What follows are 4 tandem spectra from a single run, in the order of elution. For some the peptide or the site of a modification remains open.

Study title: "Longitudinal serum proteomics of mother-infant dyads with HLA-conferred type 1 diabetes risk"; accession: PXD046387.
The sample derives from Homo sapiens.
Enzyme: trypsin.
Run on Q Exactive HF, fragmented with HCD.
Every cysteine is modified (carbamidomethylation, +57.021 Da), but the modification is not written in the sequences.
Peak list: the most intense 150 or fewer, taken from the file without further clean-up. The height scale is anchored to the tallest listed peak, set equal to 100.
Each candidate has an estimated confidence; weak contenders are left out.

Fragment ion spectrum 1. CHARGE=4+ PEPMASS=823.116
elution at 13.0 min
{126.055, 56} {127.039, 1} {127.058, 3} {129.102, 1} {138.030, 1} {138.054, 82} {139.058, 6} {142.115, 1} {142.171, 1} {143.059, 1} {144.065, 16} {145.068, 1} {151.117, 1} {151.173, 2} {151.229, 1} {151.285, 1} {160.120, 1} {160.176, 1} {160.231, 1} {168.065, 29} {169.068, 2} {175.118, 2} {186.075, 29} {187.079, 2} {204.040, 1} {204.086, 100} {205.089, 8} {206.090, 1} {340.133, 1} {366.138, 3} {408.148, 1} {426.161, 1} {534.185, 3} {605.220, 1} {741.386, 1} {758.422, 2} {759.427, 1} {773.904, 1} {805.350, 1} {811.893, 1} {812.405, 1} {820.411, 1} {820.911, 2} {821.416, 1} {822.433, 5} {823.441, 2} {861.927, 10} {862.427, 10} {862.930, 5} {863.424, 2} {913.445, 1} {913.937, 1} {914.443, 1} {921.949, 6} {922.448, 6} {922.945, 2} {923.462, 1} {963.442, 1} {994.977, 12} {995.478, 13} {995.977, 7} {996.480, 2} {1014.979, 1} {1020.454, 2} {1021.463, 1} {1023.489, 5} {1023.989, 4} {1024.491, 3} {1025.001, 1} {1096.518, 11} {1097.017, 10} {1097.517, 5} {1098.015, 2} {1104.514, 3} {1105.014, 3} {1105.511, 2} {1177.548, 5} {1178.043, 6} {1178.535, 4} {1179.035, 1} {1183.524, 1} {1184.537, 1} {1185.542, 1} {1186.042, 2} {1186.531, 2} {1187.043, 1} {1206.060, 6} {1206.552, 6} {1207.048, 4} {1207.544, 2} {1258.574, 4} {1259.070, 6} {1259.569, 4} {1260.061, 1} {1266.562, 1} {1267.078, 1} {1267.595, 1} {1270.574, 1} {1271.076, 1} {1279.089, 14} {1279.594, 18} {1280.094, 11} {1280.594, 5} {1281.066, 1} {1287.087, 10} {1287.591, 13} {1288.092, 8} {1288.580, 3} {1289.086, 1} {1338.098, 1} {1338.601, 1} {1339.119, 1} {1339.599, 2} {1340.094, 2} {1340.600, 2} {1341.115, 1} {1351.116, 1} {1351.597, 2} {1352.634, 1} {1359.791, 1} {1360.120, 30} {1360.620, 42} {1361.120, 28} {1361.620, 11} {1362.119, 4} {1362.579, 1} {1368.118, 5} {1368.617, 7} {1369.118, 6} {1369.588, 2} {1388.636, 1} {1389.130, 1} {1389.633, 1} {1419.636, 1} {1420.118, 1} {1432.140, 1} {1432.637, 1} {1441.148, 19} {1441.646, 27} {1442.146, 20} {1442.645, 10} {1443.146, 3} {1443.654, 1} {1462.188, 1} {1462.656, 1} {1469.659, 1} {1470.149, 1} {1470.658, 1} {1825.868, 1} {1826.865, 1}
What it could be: unassigned

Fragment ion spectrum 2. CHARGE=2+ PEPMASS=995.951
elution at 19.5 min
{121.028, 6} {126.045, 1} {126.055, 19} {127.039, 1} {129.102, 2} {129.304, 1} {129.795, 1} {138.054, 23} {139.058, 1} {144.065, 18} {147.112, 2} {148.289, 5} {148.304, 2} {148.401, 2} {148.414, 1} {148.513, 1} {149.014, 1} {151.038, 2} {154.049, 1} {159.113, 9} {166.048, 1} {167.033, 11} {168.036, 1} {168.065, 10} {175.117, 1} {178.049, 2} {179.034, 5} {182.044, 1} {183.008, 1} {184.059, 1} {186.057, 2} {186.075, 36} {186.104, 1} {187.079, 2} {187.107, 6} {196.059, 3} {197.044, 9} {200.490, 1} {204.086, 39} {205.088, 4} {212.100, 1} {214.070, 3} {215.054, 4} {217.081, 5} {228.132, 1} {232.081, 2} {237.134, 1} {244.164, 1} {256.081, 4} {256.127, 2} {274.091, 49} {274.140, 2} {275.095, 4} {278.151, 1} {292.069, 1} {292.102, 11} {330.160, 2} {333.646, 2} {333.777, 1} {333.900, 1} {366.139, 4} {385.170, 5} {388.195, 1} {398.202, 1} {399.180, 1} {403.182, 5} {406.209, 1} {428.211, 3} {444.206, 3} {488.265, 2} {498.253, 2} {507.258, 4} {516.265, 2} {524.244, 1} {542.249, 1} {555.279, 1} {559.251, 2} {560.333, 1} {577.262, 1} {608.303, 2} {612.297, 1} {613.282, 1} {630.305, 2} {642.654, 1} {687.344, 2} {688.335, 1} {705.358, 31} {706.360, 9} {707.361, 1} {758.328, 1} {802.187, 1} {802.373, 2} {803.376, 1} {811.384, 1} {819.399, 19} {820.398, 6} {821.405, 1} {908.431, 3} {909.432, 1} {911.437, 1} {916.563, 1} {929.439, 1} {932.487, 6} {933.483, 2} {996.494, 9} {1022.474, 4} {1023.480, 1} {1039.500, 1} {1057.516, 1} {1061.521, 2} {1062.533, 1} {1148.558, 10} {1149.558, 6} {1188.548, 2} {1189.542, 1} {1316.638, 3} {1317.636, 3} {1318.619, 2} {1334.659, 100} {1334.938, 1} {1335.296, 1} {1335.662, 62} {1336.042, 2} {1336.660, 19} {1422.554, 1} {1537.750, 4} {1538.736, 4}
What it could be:
#1 SVSEINPTTQMK with O-linked sugar of composition HexNAc1Hex1NeuAc1 (+656.228 Da) (unlocalised) [90%]
Labelled peaks: y1 +K (147.112); y3 +QM (406.209); y4 +T (507.258); y5 +T (608.303); y6 +P (705.358); y7 +N (819.399); y8 +I (932.487); y9 +E (1061.521); y10 +S (1148.558); b2 +SV (187.107); b3 +S (274.140); b4 +E (403.182); b5 +I (516.265); b6 +N (630.305); b10 (1057.516); b11 +M (1188.548); y1-H2O (129.102); y6-H2O (687.344); y6-NH3 (688.335); y7-NH3 (802.373); b3-H2O (256.127); b4-H2O (385.170); b5-H2O (498.253); b6-H2O (612.297); b6-NH3 (613.282); b8-NH3 (811.384); b9-H2O (911.437); b10-H2O (1039.500); a2 (159.113); ox HexNAc fragment (138.054); ox HexNAc fragment (144.065); ox HexNAc-2H2O (168.065); ox HexNAc-H2O (186.075); ox HexNAc (204.086); ox NeuAc-H2O (274.091); ox NeuAc (292.102); ox HexHexNAc (366.139); Y0 (1334.659); Y1 (1537.750); internal-NP (212.100); internal-SE (217.081); internal-IN (228.132); internal-PTTQ (428.211); internal-SEIN (444.206); internal-PTTQM (559.251); ox HexNAc fragment M+1 (139.058); ox HexNAc-H2O M+1 (187.079); ox HexNAc M+1 (205.088); ox NeuAc-H2O M+1 (275.095); y6 M+1 (706.360); y6 M+2 (707.361); y7-NH3 M+1 (803.376); y7 M+1 (820.398); y7 M+2 (821.405); y8 M+1 (933.483); y9 M+1 (1062.533); y10 M+1 (1149.558); b11 M+1 (1189.542); Y0 M+1 (1335.662); Y0 M+2 (1336.660)

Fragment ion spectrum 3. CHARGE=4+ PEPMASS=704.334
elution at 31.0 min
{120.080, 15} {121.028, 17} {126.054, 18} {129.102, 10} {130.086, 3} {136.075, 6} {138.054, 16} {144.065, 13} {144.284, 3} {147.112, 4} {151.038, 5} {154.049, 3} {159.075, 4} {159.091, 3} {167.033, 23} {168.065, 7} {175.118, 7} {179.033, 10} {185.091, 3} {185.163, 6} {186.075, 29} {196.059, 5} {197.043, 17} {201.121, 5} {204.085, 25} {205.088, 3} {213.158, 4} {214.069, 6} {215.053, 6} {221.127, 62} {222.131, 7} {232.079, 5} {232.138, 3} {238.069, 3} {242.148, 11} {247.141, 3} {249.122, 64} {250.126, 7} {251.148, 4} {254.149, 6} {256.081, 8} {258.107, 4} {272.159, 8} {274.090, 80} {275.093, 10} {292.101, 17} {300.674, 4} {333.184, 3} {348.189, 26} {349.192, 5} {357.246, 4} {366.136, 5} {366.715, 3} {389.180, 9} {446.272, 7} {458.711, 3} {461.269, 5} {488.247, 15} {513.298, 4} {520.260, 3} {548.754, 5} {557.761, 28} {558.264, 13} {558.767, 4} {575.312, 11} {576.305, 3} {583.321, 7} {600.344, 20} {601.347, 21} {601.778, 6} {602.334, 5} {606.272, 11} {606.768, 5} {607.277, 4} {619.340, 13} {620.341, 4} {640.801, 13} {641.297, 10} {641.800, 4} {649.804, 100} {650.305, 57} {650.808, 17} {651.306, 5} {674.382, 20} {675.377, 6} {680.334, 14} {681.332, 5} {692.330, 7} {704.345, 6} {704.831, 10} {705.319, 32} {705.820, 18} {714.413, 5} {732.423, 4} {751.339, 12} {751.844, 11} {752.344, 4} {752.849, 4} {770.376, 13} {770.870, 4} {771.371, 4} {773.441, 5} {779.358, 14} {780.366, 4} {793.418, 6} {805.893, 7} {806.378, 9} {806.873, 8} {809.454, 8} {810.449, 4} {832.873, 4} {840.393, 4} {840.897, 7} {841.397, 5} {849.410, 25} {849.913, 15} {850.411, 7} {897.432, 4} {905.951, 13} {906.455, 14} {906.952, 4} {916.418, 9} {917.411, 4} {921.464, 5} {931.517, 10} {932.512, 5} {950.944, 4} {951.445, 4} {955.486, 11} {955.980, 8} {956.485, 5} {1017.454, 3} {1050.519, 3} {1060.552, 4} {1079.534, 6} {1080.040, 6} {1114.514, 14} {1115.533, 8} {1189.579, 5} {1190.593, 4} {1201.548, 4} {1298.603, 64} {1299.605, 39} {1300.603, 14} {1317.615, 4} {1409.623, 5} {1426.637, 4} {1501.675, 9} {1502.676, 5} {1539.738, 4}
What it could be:
#1 TFVLSALQPSPTHSSSNTQR + O-linked sugar of composition HexNAc1Hex1NeuAc1 (+656.228 Da) (site open) [90%]
Labelled peaks: y1 +R (175.118); y6 (692.330); y7 +S (779.358); y8 +H (916.418); y9 +T (1017.454); y10 +P (1114.514); y10^2+ (557.761); y11 +S (1201.548); y12 +P (1298.603); y12^2+ (649.804); y14 +LQ (1539.738); y14^2+ (770.376); y15^2+ +A (805.893); y16^2+ +S (849.410); y17^2+ +L (905.951); y18^2+ +V (955.486); b2 +TF (249.122); b3 +V (348.189); b4 +L (461.269); b6 +SA (619.340); b7 +L (732.423); y10-H2O^2+ (548.754); y12-H2O^2+ (640.801); y13-NH3 (1409.623); y16-NH3^2+ (840.897); y17-NH3^2+ (897.432); b7-H2O (714.413); a2 (221.127); ox HexNAc fragment (138.054); ox HexNAc fragment (144.065); ox HexNAc-2H2O (168.065); ox HexNAc-H2O (186.075); ox HexNAc (204.085); ox NeuAc-H2O (274.090); ox NeuAc (292.101); ox HexHexNAc (366.136); Y0^2+ (1079.534); internal-SA (159.075); internal-PS (185.091); internal-VL-CO (185.163); internal-LS (201.121); internal-VL (213.158); internal-LQ (242.148); internal-FV (247.141); internal-LSA-H2O (254.149); internal-LSA (272.159); internal-PSPTHS (607.277); imm(F) (120.080); ox HexNAc M+1 (205.088); a2 M+1 (222.131); b2 M+1 (250.126); ox NeuAc-H2O M+1 (275.093); b3 M+1 (349.192); y10^2+ M+1 (558.264); y10^2+ M+2 (558.767); b6 M+1 (620.341); y12-H2O^2+ M+1 (641.297); y12-H2O^2+ M+2 (641.800); y12^2+ M+1 (650.305); y12^2+ M+2 (650.808); y12^2+ M+3 (651.306); y14^2+ M+1 (770.870); y14^2+ M+2 (771.371); y7 M+1 (780.366); y16-NH3^2+ M+1 (841.397); y16^2+ M+1 (849.913); y16^2+ M+2 (850.411); y17^2+ M+1 (906.455); y17^2+ M+2 (906.952); y18^2+ M+1 (955.980); y18^2+ M+2 (956.485); Y0^2+ M+1 (1080.040); y12 M+1 (1299.605); y12 M+2 (1300.603)

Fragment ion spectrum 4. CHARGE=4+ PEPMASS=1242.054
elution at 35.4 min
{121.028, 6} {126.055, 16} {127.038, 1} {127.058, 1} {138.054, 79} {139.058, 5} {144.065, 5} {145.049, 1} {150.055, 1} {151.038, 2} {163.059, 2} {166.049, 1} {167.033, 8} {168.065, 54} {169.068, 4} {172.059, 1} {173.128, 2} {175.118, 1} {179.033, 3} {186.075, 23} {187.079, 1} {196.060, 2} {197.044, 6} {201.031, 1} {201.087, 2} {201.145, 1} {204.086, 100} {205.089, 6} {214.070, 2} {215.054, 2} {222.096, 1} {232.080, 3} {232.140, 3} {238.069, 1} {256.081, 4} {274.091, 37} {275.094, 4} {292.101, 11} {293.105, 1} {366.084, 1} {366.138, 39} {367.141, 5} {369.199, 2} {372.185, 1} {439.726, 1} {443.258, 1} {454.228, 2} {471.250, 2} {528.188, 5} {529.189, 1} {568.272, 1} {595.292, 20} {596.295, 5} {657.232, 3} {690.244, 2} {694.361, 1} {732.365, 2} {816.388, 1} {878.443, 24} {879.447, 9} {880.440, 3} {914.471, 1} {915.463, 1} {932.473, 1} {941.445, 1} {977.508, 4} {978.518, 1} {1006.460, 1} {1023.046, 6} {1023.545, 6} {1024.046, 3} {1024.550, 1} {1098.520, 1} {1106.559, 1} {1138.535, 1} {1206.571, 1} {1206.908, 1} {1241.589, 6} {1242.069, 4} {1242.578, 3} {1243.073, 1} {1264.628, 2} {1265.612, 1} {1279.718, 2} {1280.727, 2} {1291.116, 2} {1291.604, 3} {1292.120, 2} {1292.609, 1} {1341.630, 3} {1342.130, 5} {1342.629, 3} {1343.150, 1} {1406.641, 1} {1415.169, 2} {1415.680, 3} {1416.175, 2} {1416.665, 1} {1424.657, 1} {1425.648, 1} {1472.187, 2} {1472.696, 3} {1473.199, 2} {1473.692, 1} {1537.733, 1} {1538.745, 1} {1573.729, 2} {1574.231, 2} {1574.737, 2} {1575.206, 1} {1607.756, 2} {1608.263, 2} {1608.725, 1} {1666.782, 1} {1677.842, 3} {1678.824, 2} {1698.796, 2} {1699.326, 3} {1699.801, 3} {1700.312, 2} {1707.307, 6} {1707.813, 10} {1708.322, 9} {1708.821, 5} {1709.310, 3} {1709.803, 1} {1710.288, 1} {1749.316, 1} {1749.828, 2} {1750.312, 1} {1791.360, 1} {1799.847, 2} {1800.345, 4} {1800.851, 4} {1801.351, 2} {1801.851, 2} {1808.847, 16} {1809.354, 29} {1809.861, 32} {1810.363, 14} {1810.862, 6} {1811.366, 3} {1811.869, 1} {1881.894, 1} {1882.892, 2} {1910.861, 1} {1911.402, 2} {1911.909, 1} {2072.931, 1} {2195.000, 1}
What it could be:
#1 SLGNVNFTVSAEALESQELCGTEVPSVPEHGR plus an N-glycan near 1550 Da; its composition is open, taking the precursor as the M+2 isotope peak [90%]
Labelled peaks: y1 +R (175.118); y2 +G (232.140); y3 +H (369.199); y5 +PE (595.292); y6 +V (694.361); y8 +PS (878.443); y8^2+ (439.726); y9 +V (977.508); y10 +E (1106.559); y12 +GT (1264.628); y13 +C (1424.657); y14 +L (1537.733); y17 +SQE (1881.894); y24^2+ (1291.116); y25^2+ +T (1341.630); y26^2+ +F (1415.169); y27^2+ +N (1472.187); b4 (372.185); b5 +V (471.250); b7 +NF (732.365); b9 +TV (932.473); y13-H2O (1406.641); b5-NH3 (454.228); b9-NH3 (915.463); a2 (173.128); a5 (443.258); ox HexNAc fragment (138.054); ox HexNAc fragment (144.065); ox HexNAc-2H2O (168.065); ox HexNAc-H2O (186.075); ox HexNAc (204.086); ox HexHexNAc (366.138); ox Hex2HexNAc (528.188); Y0^2+ (1707.307); Y1^2+ (1808.847); internal-AE (201.087); ox HexNAc fragment M+1 (139.058); ox HexNAc-2H2O M+1 (169.068); ox HexNAc-H2O M+1 (187.079); ox HexNAc M+1 (205.089); ox HexHexNAc M+1 (367.141); ox Hex2HexNAc M+1 (529.189); y5 M+1 (596.295); y8 M+1 (879.447); y9 M+1 (978.518); y25^2+ M+1 (1342.130); y25^2+ M+2 (1342.629); y26^2+ M+1 (1415.680); y26^2+ M+2 (1416.175); y26^2+ M+3 (1416.665); y13 M+1 (1425.648); y27^2+ M+1 (1472.696); y27^2+ M+2 (1473.199); y27^2+ M+3 (1473.692); y14 M+1 (1538.745); Y0^2+ M+1 (1707.813); Y0^2+ M+2 (1708.322); Y0^2+ M+3 (1708.821); Y1^2+ M+1 (1809.354); Y1^2+ M+2 (1809.861); Y1^2+ M+3 (1810.363); y17 M+1 (1882.892)